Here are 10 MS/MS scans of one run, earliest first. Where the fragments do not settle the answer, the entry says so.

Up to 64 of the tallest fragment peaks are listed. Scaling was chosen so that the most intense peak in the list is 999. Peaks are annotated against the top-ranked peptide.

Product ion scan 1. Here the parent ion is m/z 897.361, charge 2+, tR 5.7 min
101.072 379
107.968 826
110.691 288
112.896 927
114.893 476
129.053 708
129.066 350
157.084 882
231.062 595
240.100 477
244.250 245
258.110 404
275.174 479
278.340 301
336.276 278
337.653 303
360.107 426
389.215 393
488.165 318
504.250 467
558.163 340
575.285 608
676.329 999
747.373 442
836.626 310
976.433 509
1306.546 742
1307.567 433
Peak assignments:
| m/z | ion |
|---|---|
| 101.072 | imm Q |
| 231.062 | b2 |
| 240.100 | internal EQ-H2O |
| 258.110 | internal EQ |
| 275.174 | y2 |
| 360.107 | b3 |
| 389.215 | y3 |
| 488.165 | b4 |
| 504.250 | y4 |
| 558.163 | b5-NH3 |
| 575.285 | y5 |
| 676.329 | y6 |
| 747.373 | y7 |
| 976.433 | y9 |
| 1306.546 | y12 |
Top candidate: DDEQSNEDNATAN(deam)NQK
Est. probability: 0.65
Also possible: DDEQSNEDNATANN(deam)QK, probability 0.30
The doubt is over which residue is modified.

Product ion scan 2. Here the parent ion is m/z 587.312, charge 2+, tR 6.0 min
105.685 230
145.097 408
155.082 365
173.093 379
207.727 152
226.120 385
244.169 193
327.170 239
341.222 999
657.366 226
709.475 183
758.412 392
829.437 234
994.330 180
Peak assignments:
| m/z | ion |
|---|---|
| 145.097 | a2 |
| 155.082 | b2-H2O |
| 173.093 | b2 |
| 226.120 | b3-H2O |
| 244.169 | y2 |
| 327.170 | b4-H2O |
| 341.222 | y3 |
| 657.366 | y7 |
| 758.412 | y8 |
| 829.437 | y9 |
Top candidate: ATATATASSAPPK
Est. probability: 0.99
Calculated monoisotopic mass: 1172.6037 Da | Order not shown by the fragments: A1-T2, A3-T4, A7-A10, P12-K13

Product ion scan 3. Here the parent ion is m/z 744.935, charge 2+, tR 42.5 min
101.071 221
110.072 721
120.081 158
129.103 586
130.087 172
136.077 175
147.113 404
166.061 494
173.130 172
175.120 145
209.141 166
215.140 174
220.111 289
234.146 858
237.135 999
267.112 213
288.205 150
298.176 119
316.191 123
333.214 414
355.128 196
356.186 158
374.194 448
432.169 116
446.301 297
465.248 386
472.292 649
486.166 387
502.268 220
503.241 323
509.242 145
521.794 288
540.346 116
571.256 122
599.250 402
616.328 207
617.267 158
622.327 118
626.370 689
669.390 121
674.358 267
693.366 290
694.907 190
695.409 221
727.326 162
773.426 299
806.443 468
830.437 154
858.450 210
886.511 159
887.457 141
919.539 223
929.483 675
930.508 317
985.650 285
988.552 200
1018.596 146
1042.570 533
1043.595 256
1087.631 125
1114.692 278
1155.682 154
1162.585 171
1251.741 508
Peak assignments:
| m/z | ion |
|---|---|
| 110.072 | imm H |
| 129.103 | y1-H2O |
| 130.087 | y1-NH3 |
| 147.113 | y1 |
| 209.141 | a2 |
| 234.146 | y2 |
| 237.135 | b2 |
| 267.112 | internal HE |
| 316.191 | y3-NH3 |
| 333.214 | y3 |
| 356.186 | b3-H2O |
| 374.194 | b3 |
| 446.301 | y4 |
| 465.248 | b8++ |
| 503.241 | b4 |
| 521.794 | b9++ |
| 616.328 | b5 |
| 626.370 | y11++ |
| 694.907 | y12++ |
| 695.409 | y12++ isotope |
| 858.450 | b7 |
| 929.483 | b8 |
| 1042.570 | b9 |
| 1114.692 | y10 |
| 1251.741 | y11 |
Top candidate: VHHEIELALIVSK at M+1
Est. probability: 0.99
Calculated monoisotopic mass: 1486.8508 Da | Order not shown by the fragments: E6-L7

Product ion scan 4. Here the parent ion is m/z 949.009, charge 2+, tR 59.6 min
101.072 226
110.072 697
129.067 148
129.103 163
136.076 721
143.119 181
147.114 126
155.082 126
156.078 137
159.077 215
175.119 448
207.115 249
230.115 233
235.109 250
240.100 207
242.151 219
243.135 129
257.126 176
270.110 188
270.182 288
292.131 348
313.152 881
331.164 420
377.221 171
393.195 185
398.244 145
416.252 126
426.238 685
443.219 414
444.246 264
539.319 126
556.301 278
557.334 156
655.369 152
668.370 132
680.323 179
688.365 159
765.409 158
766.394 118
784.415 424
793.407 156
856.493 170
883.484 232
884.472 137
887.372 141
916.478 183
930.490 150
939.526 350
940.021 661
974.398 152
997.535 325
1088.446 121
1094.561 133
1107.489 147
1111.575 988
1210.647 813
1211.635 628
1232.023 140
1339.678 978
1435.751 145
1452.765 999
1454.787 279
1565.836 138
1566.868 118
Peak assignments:
| m/z | ion |
|---|---|
| 110.072 | imm H |
| 159.077 | b2 |
| 175.119 | y1 |
| 230.115 | b3 |
| 243.135 | internal LE |
| 313.152 | b4-H2O |
| 331.164 | b4 |
| 416.252 | a5 |
| 426.238 | b5-H2O |
| 443.219 | y3 |
| 444.246 | b5 |
| 539.319 | b6-H2O |
| 556.301 | y4 |
| 557.334 | b6 |
| 655.369 | y5 |
| 668.370 | b7-H2O |
| 766.394 | y6-H2O |
| 784.415 | y6 |
| 883.484 | y7 |
| 997.535 | y8 |
| 1094.561 | y9-NH3 |
| 1111.575 | y9 |
| 1210.647 | y10 |
| 1339.678 | y11 |
| 1435.751 | b14-H2O |
| 1452.765 | y12 |
| 1565.836 | y13 |
Top candidate: SAATILEVNNVEVIMHR at M+1
Est. probability: 0.99
Calculated monoisotopic mass: 1894.9935 Da | Order not shown by the fragments: S1-A2, M15-H16

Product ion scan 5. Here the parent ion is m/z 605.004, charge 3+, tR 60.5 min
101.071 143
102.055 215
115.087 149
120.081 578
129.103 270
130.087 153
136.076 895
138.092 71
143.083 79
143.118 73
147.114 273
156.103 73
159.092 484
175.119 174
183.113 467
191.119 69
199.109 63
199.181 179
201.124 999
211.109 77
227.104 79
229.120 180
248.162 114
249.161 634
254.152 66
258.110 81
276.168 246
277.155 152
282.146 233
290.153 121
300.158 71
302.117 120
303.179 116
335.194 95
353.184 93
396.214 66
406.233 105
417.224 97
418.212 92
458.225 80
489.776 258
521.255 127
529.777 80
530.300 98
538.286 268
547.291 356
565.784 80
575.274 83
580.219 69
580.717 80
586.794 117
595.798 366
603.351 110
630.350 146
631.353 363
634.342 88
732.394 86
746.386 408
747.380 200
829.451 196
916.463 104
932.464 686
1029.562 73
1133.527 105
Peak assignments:
| m/z | ion |
|---|---|
| 102.055 | imm E |
| 115.087 | a2 |
| 143.083 | b2 |
| 175.119 | y1 |
| 276.168 | y2 |
| 603.351 | y5 |
| 732.394 | y6 |
| 829.451 | y7 |
| 1029.562 | y9 |
Top candidate: AASLANAAILSPEVIDTR at M+1
Est. probability: 0.85
Calculated monoisotopic mass: 1810.9789 Da | Order not shown by the fragments: S3-I9, L10-S11, V14-D16

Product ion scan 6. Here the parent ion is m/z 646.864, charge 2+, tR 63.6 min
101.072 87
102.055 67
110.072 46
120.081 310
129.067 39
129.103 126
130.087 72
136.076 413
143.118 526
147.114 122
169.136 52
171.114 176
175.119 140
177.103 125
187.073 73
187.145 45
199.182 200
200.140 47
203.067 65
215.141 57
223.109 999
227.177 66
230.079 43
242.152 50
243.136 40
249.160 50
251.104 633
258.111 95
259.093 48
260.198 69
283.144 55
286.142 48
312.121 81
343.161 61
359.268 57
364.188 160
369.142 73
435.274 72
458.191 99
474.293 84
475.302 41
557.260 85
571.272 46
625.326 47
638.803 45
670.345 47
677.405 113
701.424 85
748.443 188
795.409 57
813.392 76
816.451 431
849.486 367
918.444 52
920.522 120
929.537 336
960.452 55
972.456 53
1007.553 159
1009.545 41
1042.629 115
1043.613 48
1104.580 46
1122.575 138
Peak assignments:
| m/z | ion |
|---|---|
| 129.103 | y1-H2O |
| 130.087 | y1-NH3 |
| 136.076 | imm Y |
| 147.114 | y1 |
| 199.182 | internal LL-CO |
| 223.109 | a2 |
| 227.177 | internal LL |
| 230.079 | internal N(deam)N |
| 251.104 | b2 |
| 260.198 | y2 |
| 343.161 | internal LN(deam)N |
| 359.268 | y3 |
| 364.188 | b3 |
| 458.191 | internal N(deam)NID |
| 474.293 | y4 |
| 701.424 | y6 |
| 816.451 | y7 |
| 929.537 | y8 |
| 1042.629 | y9 |
Top candidate: SYLLN(deam)NIDVLK
Est. probability: 0.95
Calculated monoisotopic mass: 1291.7024 Da | Order not shown by the fragments: S1-Y2, N6-I7

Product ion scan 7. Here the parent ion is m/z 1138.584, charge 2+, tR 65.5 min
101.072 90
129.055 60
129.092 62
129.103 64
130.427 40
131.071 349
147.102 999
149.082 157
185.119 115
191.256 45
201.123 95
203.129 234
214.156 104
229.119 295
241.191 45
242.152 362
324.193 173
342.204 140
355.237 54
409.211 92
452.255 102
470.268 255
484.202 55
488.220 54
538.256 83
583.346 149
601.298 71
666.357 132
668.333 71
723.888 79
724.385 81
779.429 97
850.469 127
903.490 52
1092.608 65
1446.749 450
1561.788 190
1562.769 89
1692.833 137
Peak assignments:
| m/z | ion |
|---|---|
| 101.072 | imm Q |
| 129.103 | y1-H2O |
| 201.123 | a2 |
| 214.156 | internal IQ-CO |
| 229.119 | b2 |
| 242.152 | internal IQ |
| 324.193 | b3-H2O |
| 342.204 | b3 |
| 355.237 | internal IQI |
| 409.211 | y3 |
| 452.255 | b4-H2O |
| 470.268 | b4 |
| 488.220 | internal QIMD |
| 538.256 | y4 |
| 583.346 | b5 |
| 666.357 | y5 |
| 668.333 | internal PEQEIA |
| 723.888 | y12++ |
| 724.385 | y12++ isotope |
| 779.429 | y6 |
| 850.469 | y7 |
| 1092.608 | y9 |
| 1446.749 | y12 |
| 1561.788 | y13 |
| 1692.833 | y14 |
Top candidate: EVIQIMDPEQEIALKEFDK at M+1
Est. probability: 0.99
Calculated monoisotopic mass: 2274.1454 Da | Order not shown by the fragments: E1-V2, P8-Q10, E11-I12, F17-K19

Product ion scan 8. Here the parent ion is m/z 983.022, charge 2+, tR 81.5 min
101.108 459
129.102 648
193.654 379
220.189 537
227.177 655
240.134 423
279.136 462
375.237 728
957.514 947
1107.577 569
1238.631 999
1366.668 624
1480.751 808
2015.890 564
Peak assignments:
| m/z | ion |
|---|---|
| 101.108 | a1 |
| 227.177 | internal IL |
| 240.134 | b2-H2O |
| 375.237 | y3 |
| 1107.577 | y9 |
| 1238.631 | y10 |
| 1366.668 | y11 |
Top candidate: KEILNQMLNNLYDSIR at M+1
Est. probability: 0.90
Calculated monoisotopic mass: 1963.0197 Da | Order not shown by the fragments: K1-N5, L8-D13, S14-R16

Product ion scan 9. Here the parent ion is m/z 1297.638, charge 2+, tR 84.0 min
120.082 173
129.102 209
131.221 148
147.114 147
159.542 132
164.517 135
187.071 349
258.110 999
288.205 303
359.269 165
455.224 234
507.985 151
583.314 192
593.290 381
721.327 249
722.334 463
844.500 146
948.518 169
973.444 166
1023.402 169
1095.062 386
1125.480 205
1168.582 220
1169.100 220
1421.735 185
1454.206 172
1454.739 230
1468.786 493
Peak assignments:
| m/z | ion |
|---|---|
| 120.082 | imm F |
| 129.102 | y1-H2O |
| 147.114 | y1 |
| 187.071 | b2 |
| 258.110 | b3 |
| 593.290 | y6 |
| 722.334 | y7 |
| 948.518 | y9 |
| 1095.062 | y19++ |
| 1125.480 | b10 |
| 1168.582 | y20++ |
| 1468.786 | y13 |
Top candidate: DAAFPLEDEHPFYILIETSGSNK at M+1
Est. probability: 0.90
Calculated monoisotopic mass: 2592.2384 Da | Order not shown by the fragments: D1-A2, P5-H10, P11-I14, T18-N22

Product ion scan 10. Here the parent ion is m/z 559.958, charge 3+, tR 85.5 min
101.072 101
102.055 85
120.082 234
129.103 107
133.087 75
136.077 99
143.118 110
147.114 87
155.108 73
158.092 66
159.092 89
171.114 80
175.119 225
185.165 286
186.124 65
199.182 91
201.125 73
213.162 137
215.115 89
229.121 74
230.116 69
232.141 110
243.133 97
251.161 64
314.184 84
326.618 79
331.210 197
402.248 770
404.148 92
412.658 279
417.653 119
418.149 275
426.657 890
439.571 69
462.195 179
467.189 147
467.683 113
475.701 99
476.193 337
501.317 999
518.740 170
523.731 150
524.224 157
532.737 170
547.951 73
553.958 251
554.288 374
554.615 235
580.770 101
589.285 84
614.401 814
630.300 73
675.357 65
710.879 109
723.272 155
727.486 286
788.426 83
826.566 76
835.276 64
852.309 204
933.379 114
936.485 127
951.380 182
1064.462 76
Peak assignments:
| m/z | ion |
|---|---|
| 101.072 | a1 |
| 102.055 | imm E |
| 143.118 | internal VA-CO |
| 158.092 | y1-NH3 |
| 171.114 | internal VA |
| 175.119 | y1 |
| 185.165 | internal VL-CO |
| 201.125 | internal EV-CO |
| 213.162 | internal VL |
| 215.115 | y2-NH3 |
| 229.121 | internal EV |
| 230.116 | a2 |
| 232.141 | y2 |
| 251.161 | y5++ |
| 314.184 | y3-NH3 |
| 331.210 | y3 |
| 402.248 | y4 |
| 501.317 | y5 |
| 553.958 | prec-H2O+++ |
| 554.288 | prec-H2O+++ isotope |
| 614.401 | y6 |
| 710.879 | y13++ |
| 723.272 | b6 |
| 727.486 | y7 |
| 835.276 | b7-NH3 |
| 852.309 | b7 |
| 951.380 | b8 |
| 1064.462 | b9 |
Top candidate: QENLEAEVLLVAVGR with a calcium ion in place of two protons (+37.947 Da); the site is not settled
Est. probability: 0.90

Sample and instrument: The material is from Saccharomyces cerevisiae. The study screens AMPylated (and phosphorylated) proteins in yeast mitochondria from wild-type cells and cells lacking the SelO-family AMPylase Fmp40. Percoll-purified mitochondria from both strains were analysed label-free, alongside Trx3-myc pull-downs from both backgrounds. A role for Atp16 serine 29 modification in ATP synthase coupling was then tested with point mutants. The sample: material: mitochondria; genotype: wild type; method: Orbitrap Exploris 480, DDA positive mode. Protease for the digest: trypsin. Fragmentation was done with HCD.